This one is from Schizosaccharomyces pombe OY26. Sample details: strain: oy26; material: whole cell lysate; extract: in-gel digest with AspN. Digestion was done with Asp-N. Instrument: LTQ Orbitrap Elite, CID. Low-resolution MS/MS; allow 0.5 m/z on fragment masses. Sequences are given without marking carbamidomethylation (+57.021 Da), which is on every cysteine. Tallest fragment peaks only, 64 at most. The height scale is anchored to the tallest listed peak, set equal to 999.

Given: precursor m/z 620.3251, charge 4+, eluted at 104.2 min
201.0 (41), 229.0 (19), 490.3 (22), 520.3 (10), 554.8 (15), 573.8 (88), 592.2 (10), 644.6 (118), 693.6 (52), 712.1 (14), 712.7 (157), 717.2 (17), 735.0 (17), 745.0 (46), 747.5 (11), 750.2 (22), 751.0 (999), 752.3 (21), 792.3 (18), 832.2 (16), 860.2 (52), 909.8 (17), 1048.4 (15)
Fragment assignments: 490.3 is y8^2+, 644.6 is y18^3+, 693.6 is y19^3+, 712.7 is y20^3+, 750.2 is b15^2+, 860.2 is y16^2+
Top candidate: DIDGFLVGGASLKPEFHNIVNVH (confidence 0.90)
Mods: none
Explained intensity: 23%
Bond coverage: 5 of 22
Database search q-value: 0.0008
Peptide ends: one end was not made by the enzyme
Order not fixed by the main ion series: D1-D3, L6-V7, G8-E15, F16-H23